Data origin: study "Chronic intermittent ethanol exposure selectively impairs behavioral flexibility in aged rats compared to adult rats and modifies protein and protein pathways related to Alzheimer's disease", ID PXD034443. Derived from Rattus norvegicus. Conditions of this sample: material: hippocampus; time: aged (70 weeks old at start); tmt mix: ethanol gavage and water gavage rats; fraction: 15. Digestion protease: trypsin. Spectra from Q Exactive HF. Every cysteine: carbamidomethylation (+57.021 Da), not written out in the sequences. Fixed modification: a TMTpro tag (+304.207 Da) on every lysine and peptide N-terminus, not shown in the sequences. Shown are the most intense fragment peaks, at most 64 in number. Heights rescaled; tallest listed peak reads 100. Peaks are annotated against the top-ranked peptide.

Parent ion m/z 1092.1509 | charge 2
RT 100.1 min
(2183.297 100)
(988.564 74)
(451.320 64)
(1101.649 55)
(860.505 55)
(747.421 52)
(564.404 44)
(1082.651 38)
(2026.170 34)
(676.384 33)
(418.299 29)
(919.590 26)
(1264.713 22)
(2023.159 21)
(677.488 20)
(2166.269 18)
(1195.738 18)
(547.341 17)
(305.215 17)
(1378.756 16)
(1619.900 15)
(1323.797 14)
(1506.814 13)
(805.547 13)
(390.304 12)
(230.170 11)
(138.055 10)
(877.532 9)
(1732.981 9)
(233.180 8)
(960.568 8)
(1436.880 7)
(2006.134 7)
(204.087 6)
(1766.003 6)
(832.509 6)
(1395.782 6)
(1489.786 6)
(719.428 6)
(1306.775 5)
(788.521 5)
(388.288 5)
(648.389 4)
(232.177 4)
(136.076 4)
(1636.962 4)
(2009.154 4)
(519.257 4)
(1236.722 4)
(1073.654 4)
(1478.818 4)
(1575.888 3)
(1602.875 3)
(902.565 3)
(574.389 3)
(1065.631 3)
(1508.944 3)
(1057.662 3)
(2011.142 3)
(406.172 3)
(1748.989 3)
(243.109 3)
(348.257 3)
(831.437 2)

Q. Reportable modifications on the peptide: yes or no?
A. Nope.

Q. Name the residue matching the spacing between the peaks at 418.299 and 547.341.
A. Subtraction gives 129.042, which matches the residue mass of glutamate (E) (129.043).

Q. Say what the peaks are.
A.
* 136.08 = Y immonium
* 243.11 = internal-NQ
* 305.22 = intact tag
* 390.30 = a1
* 406.17 = internal-YNQ
* 418.30 = b1
* 451.32 = y1
* 519.26 = internal-QLYN
* 547.34 = b2
* 564.40 = y2
* 648.39 = a3
* 676.38 = b3
* 677.49 = y3
* 719.43 = a4
* 747.42 = b4
* 788.52 = y4-NH3
* 805.55 = y4
* 832.51 = a5
* 860.51 = b5
* 902.57 = y5-NH3
* 919.59 = y5
* 960.57 = a6
* 988.56 = b6
* 1065.63 = y6-NH3
* 1073.65 = a7
* 1082.65 = y6
* 1101.65 = b7
* 1195.74 = y7
* 1236.72 = a8
* 1264.71 = b8
* 1306.78 = y8-NH3
* 1323.80 = y8
* 1378.76 = b9
* 1436.88 = y9
* 1478.82 = a10
* 1489.79 = b10-NH3
* 1506.81 = b10
* 1602.88 = b11-NH3
* 1619.90 = b11
* 1636.96 = y11
* 1732.98 = b12
* 1748.99 = y12-NH3
* 1766.00 = y12
* 2183.30 = p

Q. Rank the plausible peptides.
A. IEEALQLYNQIIK - 0.99

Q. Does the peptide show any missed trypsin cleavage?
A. No missed cleavages.